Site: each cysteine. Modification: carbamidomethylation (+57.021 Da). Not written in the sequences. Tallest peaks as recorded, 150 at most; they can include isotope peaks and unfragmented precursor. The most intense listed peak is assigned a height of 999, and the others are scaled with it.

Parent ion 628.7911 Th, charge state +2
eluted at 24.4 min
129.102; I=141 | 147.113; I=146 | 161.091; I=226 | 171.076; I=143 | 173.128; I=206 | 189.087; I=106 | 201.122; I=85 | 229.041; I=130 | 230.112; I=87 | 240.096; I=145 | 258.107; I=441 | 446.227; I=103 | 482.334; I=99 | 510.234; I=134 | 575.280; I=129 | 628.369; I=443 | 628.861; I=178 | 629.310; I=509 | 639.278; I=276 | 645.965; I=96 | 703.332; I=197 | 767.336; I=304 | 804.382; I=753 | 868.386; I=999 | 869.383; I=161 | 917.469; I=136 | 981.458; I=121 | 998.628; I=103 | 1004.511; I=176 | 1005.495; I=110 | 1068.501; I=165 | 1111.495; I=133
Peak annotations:
- 510.234: y(4)
- 639.278: y(5) +E
- 767.336: y(6) +Q
- 868.386: y(7) +T
- 1068.501: y(9) +SI
- 189.087: b(2) +ST
- 575.280: y(5)-CH4SO
- 804.382: y(7)-CH4SO
- 917.469: y(8)-CH4SO
- 171.076: b(2)-H2O
- 258.107: b(3)-H2O
- 161.091: a(2)
- 173.128: SI-CO internal
- 201.122: SI internal
- 230.112: TQ internal
- 869.383: y(7) iso1
Rank 1: STSITQETM(+15.99)SR
Certainty: very high
Lower-ranked matches: n/a
Monoisotopic mass: 1255.5714 Da
Error: -3.0 ppm
Bonds covered: 5 of 10
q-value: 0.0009
Organism: Homo sapiens
Observed mass: 1255.568 Da
Peptide ends: one end was not made by the enzyme
Residues whose order the peaks leave open: S1-T2, S3-I4, T8-R11

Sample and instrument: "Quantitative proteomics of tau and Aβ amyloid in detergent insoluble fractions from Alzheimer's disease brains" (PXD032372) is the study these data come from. Species sampled: Homo sapiens. Proteolysis was carried out with trypsin. Data were collected with HCD fragmentation on Orbitrap Eclipse.